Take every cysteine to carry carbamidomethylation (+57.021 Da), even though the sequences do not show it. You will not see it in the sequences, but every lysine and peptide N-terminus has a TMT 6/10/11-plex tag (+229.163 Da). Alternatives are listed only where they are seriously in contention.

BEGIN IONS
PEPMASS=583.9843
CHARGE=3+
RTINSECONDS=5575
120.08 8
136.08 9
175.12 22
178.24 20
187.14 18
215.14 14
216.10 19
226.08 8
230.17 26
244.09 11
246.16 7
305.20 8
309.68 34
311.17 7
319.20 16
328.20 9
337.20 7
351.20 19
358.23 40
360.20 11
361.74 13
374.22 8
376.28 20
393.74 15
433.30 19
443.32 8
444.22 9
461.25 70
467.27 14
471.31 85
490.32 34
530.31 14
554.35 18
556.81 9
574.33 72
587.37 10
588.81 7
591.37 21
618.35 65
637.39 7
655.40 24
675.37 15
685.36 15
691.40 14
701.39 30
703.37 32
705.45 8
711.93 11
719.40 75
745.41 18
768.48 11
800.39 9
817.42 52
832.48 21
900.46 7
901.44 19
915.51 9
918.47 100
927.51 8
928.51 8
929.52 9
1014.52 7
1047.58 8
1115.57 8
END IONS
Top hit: QLM[+15.9949]TLTNELSQAR (99%)
PTMs: oxidation on M3
Molecular formula: C70[13C]4H129N20[15N]O25S
Theoretical neutral mass: 1748.9294 Da
Precursor error: +1.0 ppm
Protein: FERM domain-containing protein (EZR, A0ABI7YBG6)
Residues: 530-542
Matched peaks:
y8	918.47
b2	471.31
b4	719.40
y5	574.33
y4	461.25
b3	618.35
y7	817.42
b1	358.23
y6	703.37
b4-H2O	701.39
tag ion	230.17
b4-CH4SO	655.40
y1	175.12
b5	832.48
y8-NH3	901.44
TN internal	216.10
b3-CH4SO	554.35
TL-CO internal	187.14
y6-H2O	685.36
TL internal	215.14
a4	691.40
NE internal	244.09
b5-CH4SO	768.48
b6-H2O	915.51
y7-NH3	800.39
y4-NH3	444.22
NE-H2O internal	226.08
y10-NH3	1115.57
a2	443.32
y3	374.22
b7	1047.58
y8-H2O	900.46
y9-NH3	1014.52
y2	246.16
Apparently also in the isolation window: NSVSQISVLTGGK (3+, m/z 583.35): y1 376.28, y2 433.30, y3 490.32, b3 530.31, y4 591.37, b5 745.41

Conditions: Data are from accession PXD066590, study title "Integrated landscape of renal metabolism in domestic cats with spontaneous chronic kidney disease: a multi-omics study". The biological material was derived from Felis catus. Sample details: material: kidney medulla. Digest: trypsin. Recorded on Orbitrap Fusion Lumos.